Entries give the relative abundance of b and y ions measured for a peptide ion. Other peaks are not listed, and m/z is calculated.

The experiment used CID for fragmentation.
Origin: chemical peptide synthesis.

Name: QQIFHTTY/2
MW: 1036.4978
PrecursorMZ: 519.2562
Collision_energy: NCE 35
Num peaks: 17
182.081 999 y_1
257.124 100 b_2
261.121 22 y_4 2+
283.129 189 y_2
327.672 11 b_5 2+
370.208 55 b_3
378.195 44 b_6 2+
384.177 122 y_3
391.198 289 y_6 2+
428.719 899 b_7 2+
455.227 67 y_7 2+
654.336 67 b_5
668.304 544 y_5
755.383 89 b_6
781.388 344 y_6
856.431 433 b_7
909.446 22 y_7

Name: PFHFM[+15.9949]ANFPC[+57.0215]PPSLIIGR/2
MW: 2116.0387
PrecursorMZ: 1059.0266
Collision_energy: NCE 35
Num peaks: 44
345.224 30 y_3
382.187 40 b_3
458.309 60 y_4
529.256 50 b_4
553.250 10 b_9 2+
555.310 20 y_10 2+
571.393 50 y_5
628.845 30 y_11 2+
633.265 10 b_10 2+
658.425 40 y_6
676.291 40 b_5
685.866 20 y_12 2+
721.385 20 y_13 2+
747.328 80 b_6
755.477 80 y_7
773.834 20 b_13 2+
794.902 20 y_14 2+
830.376 20 b_14 2+
852.530 420 y_8
861.371 150 b_7
868.437 40 y_15 2+
886.918 70 b_15 2+
936.966 500 y_16 2+
943.460 80 b_16 2+
971.971 40 b_17 2+
1008.440 549 b_8
1010.500 90 y_17 2+
1012.561 180 y_9
1105.492 50 b_9
1109.614 999 y_10
1256.682 270 y_11
1265.523 170 b_10
1362.576 30 b_11
1370.725 180 y_12
1441.762 190 y_13
1459.629 10 b_12
1546.661 20 b_13
1588.797 120 y_14
1659.745 30 b_14
1735.866 80 y_15
1772.829 90 b_15
1872.925 10 y_16
1885.913 90 b_16
1942.934 40 b_17

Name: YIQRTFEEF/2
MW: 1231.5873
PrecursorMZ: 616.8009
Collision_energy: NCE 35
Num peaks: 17
277.155 430 b_2
295.129 90 y_2
405.213 70 b_3
424.171 60 y_3
469.740 100 b_7 2+
478.727 40 y_7 2+
534.261 999 b_8 2+
561.314 170 b_4
571.240 80 y_4
662.362 170 b_5
672.288 60 y_5
809.430 320 b_6
828.389 160 y_6
938.473 629 b_7
956.447 480 y_7
1067.516 350 b_8
1069.531 20 y_8

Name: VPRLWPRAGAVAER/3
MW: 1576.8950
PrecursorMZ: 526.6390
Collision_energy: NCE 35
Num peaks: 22
175.119 130 y_1
237.637 40 y_4 2+
326.700 10 b_5 2+
353.230 30 b_3
375.199 60 y_3
453.277 130 b_7 2+
463.762 60 y_9 2+
466.314 50 b_4
474.267 80 y_4
488.796 190 b_8 2+
517.306 30 b_9 2+
545.304 30 y_5
552.825 30 b_10 2+
556.802 100 y_10 2+
602.326 270 y_6
613.344 160 y_11 2+
637.878 320 b_12 2+
652.393 140 b_5
673.363 210 y_7
691.394 20 y_12 2+
702.399 999 b_13 2+
926.517 20 y_9

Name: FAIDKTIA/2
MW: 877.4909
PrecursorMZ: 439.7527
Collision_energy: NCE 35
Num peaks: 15
203.139 20 y_2
219.113 529 b_2
288.163 10 b_5 2+
330.700 90 y_6 2+
332.197 80 b_3
338.687 30 b_6 2+
395.229 160 b_7 2+
432.282 40 y_4
447.224 30 b_4
547.309 340 y_5
575.319 30 b_5
660.393 999 y_6
676.366 120 b_6
731.430 80 y_7
789.451 190 b_7

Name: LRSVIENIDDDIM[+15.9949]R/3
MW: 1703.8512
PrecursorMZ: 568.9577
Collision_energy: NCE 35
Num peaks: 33
175.119 20 y_1
228.650 20 b_4 2+
270.192 10 b_2
285.192 10 b_5 2+
322.154 80 y_2
333.150 20 y_5 2+
349.713 40 b_6 2+
357.224 10 b_3
390.663 70 y_6 2+
406.735 150 b_7 2+
435.238 60 y_3
447.205 140 y_7 2+
456.293 80 b_4
463.277 919 b_8 2+
504.227 130 y_8 2+
520.790 270 b_9 2+
550.265 410 y_4
568.748 20 y_9 2+
578.304 30 b_10 2+
625.290 30 y_10 2+
635.817 80 b_11 2+
665.292 250 y_5
674.824 20 y_11 2+
692.359 60 b_12 2+
698.420 110 b_6
718.340 60 y_12 2+
765.877 40 b_13 2+
780.319 999 y_6
796.391 300 y_13 2+
812.462 290 b_7
893.403 50 y_7
925.547 60 b_8
1007.446 10 y_8

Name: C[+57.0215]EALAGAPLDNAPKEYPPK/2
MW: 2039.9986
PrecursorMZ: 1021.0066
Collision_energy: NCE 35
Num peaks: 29
341.218 60 y_3
361.118 70 b_3
474.202 20 b_4
504.282 50 y_4
545.239 20 b_5
602.260 30 b_6
673.297 120 b_7
684.862 70 y_12 2+
720.380 10 y_13 2+
748.891 40 y_14 2+
784.409 60 y_15 2+
840.951 80 y_16 2+
858.472 110 y_7
876.470 100 y_17 2+
883.434 20 b_9
929.509 40 y_8
998.461 70 b_10
1043.552 190 y_9
1112.504 10 b_11
1158.579 50 y_10
1183.541 30 b_12
1271.663 10 y_11
1368.716 999 y_12
1439.753 60 y_13
1496.774 230 y_14
1537.732 70 b_15
1567.812 110 y_15
1680.896 20 y_16
1700.795 150 b_16